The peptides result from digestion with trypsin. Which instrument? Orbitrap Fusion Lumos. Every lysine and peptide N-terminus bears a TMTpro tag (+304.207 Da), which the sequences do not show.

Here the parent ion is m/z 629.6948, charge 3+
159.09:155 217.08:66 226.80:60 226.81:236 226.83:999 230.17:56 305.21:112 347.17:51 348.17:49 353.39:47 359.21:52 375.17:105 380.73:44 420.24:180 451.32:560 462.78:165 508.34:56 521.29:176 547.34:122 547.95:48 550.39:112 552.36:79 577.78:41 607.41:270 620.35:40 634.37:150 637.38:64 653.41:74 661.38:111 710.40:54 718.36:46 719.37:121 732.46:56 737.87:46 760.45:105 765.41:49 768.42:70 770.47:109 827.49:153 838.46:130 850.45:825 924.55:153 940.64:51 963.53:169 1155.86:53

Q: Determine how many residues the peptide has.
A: A total of 12 residues.

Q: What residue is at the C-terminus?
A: K = lysine.

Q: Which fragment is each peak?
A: 451.32 y1; 550.39 y2; 607.41 y3; 770.47 y4; 827.49 y5; 924.55 y6; 462.78 y6^2; 420.24 b1; 521.29 b2; 634.37 b3; 850.45 b5; 963.53 b6; 217.08 internal TD; 375.17 internal PGYG; 305.21 intact tag

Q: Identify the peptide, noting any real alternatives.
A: N[Deamidated]TLTDIPGYGVK
Confidence: high

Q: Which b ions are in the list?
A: b1, b2, b3, b5 and b6.